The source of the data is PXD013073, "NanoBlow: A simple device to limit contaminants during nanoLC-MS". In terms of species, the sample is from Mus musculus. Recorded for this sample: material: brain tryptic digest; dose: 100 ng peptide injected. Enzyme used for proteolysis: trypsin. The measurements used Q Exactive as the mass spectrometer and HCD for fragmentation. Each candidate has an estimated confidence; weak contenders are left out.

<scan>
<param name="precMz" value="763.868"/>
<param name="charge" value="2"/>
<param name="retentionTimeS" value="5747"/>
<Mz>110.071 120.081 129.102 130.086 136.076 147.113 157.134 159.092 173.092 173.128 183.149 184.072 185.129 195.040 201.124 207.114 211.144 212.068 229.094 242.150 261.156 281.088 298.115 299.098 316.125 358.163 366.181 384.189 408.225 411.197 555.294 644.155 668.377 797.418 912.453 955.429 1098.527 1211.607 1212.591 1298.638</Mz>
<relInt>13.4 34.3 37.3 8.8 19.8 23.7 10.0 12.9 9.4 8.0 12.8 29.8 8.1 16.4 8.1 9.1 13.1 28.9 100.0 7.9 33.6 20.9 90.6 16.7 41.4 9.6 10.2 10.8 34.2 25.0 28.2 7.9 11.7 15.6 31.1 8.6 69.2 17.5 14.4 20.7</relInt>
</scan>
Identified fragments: {"120.08": "immonium F", "129.10": "y1-18", "130.09": "y1-17", "147.11": "y1", "159.09": "immonium W", "173.13": "internal SI-28", "201.12": "internal SI", "212.07": "b2-17", "229.09": "b2", "261.16": "y2", "298.12": "b3-18", "299.10": "b3-17", "316.13": "b3", "358.16": "internal DEL", "408.23": "y3", "411.20": "b4-18", "555.29": "y4", "668.38": "y5", "797.42": "y6", "912.45": "y7", "955.43": "b8-17", "1098.53": "y8", "1211.61": "y9", "1298.64": "y10"}
Interpretation: NNSIWDELFFNK
ID confidence: 99%
Modifications: none
Calculated monoisotopic mass: 1525.7201 Da
Bonds covered: 10 of 11
Protein's organism: Mus musculus